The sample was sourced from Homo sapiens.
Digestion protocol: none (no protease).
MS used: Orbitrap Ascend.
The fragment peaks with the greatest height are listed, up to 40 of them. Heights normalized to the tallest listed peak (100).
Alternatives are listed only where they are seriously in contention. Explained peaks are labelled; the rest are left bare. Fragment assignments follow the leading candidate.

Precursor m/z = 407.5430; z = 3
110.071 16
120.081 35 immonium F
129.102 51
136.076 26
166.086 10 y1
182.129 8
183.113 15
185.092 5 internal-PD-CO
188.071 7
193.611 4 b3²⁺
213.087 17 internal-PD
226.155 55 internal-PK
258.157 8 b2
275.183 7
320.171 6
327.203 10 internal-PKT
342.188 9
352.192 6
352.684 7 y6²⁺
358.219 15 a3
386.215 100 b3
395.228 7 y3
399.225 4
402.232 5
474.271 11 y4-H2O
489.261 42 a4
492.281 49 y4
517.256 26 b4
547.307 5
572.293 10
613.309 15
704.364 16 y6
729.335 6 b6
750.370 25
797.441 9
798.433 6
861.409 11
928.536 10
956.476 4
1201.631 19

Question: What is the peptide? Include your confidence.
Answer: RTQMPDPKTF
Posterior probability: 0.99

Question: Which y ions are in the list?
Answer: y1, y3, y4 and y6.